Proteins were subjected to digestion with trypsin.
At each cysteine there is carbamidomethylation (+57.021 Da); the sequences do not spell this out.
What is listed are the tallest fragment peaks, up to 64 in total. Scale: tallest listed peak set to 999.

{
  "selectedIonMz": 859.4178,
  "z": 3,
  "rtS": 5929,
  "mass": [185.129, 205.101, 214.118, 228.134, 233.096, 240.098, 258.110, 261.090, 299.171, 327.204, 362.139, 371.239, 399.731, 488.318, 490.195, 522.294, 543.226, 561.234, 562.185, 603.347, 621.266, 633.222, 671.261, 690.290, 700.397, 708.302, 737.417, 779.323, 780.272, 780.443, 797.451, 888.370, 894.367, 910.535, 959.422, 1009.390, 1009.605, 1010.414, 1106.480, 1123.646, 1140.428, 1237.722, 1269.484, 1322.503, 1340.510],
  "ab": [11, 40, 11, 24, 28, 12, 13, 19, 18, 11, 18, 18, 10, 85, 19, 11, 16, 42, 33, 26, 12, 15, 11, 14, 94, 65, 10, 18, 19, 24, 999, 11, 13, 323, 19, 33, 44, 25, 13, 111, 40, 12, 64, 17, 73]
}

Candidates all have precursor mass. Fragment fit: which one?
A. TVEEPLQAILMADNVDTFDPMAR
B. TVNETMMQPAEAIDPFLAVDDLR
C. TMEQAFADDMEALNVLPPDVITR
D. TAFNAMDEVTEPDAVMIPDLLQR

C
Matched b and y ion counts: 0 for A, 0 for B, 17 for C and 0 for D.

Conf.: secure, 99%
Identified fragments:
797.451,y7
910.535,y8
1123.646,y10
700.397,y6
488.318,y4
1340.510,b12
708.302,b6
1269.484,b11
1009.605,y9
561.234,b5
205.101,a2
1140.428,b10
1009.390,b9
233.096,b2
603.347,y5
228.134,int(LN)
490.195,b4
261.090,int(ME)
362.139,b3
299.171,int(ALN)
371.239,y3-H2O
1322.503,b12-H2O
543.226,b5-H2O
690.290,b6-H2O
894.367,b8
258.110,int(EQ)
240.098,int(EQ-H2O)
327.204,int(LNV)
214.118,int(NV)
185.129,int(AL)
522.294,int(PPDVI)